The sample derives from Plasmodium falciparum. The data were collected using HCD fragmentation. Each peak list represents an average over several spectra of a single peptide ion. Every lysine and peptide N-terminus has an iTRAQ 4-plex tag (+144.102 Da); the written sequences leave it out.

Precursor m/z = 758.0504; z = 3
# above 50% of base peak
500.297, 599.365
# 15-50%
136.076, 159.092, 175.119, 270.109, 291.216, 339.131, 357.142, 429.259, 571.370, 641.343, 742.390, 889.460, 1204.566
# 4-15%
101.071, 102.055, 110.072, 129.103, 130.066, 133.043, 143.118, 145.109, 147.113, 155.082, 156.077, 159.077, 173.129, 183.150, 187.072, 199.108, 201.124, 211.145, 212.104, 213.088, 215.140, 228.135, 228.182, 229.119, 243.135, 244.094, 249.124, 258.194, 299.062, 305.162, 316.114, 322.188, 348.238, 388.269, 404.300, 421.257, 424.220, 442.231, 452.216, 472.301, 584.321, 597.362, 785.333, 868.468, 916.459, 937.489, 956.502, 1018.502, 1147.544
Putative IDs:
  IGNAVPGDSIGEEFTGYVFR: 99%
Modifications: only the fixed ones | Formula: C100[13C]3H154N25[15N]O32 | Theoretical neutral mass: 2271.1293 Da | Share of listed intensity explained: 68% | Residues whose order the peaks leave open: G2-N3, P6-D8, S9-I10
Fragment annotation:
ion	m/z
E immonium	102.055
Y immonium	136.076
tag ion	145.109
internal PG	155.082
internal TG	159.077
internal SI-CO	173.129
y1	175.119
internal GE	187.072
internal SI	201.124
internal FT	249.124
b1	258.194
internal PGD	270.109
y2-NH3	305.162
internal GEE	316.114
y2	322.188
internal PGDS	357.142
y3	421.257
b3	429.259
a4	472.301
b4	500.297
a5	571.370
y4	584.321
b5	599.365
y5	641.343
y6	742.390
b8	868.468
y7	889.460
b9-H2O	937.489
y8	1018.502
y9	1147.544
y10	1204.566